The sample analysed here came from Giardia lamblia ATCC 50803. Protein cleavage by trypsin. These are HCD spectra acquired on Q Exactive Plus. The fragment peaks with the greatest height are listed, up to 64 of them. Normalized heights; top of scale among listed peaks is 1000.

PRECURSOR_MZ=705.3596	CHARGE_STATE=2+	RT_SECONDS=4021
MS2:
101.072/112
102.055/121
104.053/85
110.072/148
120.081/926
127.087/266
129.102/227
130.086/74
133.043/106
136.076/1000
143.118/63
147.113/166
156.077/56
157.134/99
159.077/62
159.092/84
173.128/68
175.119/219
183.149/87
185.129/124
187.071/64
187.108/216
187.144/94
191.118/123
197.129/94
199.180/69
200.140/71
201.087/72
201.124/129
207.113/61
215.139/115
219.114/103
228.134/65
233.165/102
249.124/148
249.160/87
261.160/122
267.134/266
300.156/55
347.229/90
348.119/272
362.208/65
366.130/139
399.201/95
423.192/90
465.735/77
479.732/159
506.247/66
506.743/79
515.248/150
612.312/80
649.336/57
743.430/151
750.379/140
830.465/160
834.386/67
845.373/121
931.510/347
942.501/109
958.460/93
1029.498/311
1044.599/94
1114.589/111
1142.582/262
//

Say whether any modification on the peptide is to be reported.
Modifications to report: none.

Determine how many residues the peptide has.
13 residues long.

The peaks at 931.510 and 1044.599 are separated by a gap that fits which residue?
The two peaks differ by 113.089; this matches leucine or isoleucine (L/I), residue mass 113.084.

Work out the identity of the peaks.
136.076 Imm-Y, 931.510 y9, 348.119 b3-H2O, 129.102 y1-H2O, 147.113 y1, 830.465 y8, 743.430 y7, 366.130 b3, 102.055 Imm-E, 1044.599 y10, 347.229 y3, 130.086 y1-NH3, 300.156 int(EAV)

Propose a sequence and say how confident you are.
DSYLTSPEAVSLK, probability 0.99

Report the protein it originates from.
Axoneme-associated protein GASP-180 (GL50803_0013475, A0A644F9I4, Giardia intestinalis), residues 7997 to 8009.

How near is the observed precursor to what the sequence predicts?
Against the calculated m/z of 705.3616, the error is -2.8 ppm.

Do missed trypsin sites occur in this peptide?
Zero missed sites.

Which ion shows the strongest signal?
m/z 136.076: Imm-Y, the immonium ion of tyrosine.